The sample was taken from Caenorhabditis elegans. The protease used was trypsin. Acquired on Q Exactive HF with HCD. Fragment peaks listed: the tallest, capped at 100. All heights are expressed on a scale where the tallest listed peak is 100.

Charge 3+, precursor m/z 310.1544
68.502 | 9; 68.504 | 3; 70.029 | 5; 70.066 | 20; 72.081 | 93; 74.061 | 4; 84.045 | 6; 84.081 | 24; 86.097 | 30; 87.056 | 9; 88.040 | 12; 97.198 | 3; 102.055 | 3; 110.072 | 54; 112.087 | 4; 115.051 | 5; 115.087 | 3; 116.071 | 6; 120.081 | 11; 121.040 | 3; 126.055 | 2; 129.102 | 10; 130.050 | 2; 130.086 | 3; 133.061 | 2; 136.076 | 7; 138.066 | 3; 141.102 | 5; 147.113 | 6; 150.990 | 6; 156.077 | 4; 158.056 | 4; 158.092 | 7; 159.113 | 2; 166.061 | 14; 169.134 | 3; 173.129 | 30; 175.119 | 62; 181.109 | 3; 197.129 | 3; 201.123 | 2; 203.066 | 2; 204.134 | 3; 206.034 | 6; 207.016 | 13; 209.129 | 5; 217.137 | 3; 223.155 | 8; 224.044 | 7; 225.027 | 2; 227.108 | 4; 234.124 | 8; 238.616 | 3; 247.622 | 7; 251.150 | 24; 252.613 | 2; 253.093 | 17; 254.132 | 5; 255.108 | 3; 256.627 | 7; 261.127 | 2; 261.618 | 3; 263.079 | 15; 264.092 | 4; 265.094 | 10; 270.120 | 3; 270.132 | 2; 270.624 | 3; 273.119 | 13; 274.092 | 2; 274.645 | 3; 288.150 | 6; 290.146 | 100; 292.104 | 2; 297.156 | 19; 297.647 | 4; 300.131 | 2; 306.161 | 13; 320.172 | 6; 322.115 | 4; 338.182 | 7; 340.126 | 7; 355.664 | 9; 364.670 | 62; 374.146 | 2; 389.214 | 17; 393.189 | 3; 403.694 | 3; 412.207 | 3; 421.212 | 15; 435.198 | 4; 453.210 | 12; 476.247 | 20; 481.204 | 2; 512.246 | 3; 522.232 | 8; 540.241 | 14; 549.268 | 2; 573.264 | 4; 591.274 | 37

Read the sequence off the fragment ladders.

Neutral mass 927.441 Da (precursor m/z 310.1544, 3+).

Series: y; read from: C-terminus; start: water plus a proton (19.018):
y1 175.119: +156.101 = R
y2 290.146: +115.027 = D
y3 389.214: +99.068 = V
y4 476.247: +87.033 = S
y5 591.274: +115.027 = D
Spacing between the final y ion and MH+: 337.17 = residues not identified by this step

b ladder, starting at 1.007 for a proton, read from the N-terminus:
b2 201.123: +200.116 = a gap that could be L/I + S, or T + V
b3 338.182: +137.059 = H
b4 453.210: +115.028 = D
b5 540.241: +87.031 = S
What remains between the final b ion and the whole peptide (MH+, less water)? 370.20 = residues not identified by this step

That gives [200.116]HDSVDR; these steps do not settle the rest.

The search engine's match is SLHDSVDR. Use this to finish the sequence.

200.116: SL, 200.116 by calculation
Whole peptide: calculated 927.441 Da, measured 927.441.

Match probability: 99%
Fragment matches: 290.146 = y_2 | 72.081 = imm(V) | 175.119 = y_1 | 364.670 = y_6^2 | 110.072 = imm(H) | 591.274 = y_5 | 173.129 = a_2 | 86.097 = imm(L/I) | 251.150 = int LH | 476.247 = y_4 | 253.093 = int HD | 389.214 = y_3 | 421.212 = y_7^2 | 540.241 = b_5 | 273.119 = y_2-NH3 | 88.040 = imm(D) | 453.210 = b_4 | 355.664 = y_6-H2O^2 | 522.232 = b_5-H2O | 223.155 = int LH-CO | 338.182 = b_3 | 340.126 = int HDS | 158.092 = y_1-NH3 | 320.172 = b_3-H2O | 435.198 = b_4-H2O | 112.087 = imm(R-NH3) | 227.108 = b_4^2 | 573.264 = y_5-H2O | 322.115 = int HDS-H2O | 412.207 = y_7-H2O^2 | 270.624 = b_5^2 | 261.618 = b_5-H2O^2 | 512.246 = a_5 | 201.123 = b_2 | 203.066 = int DS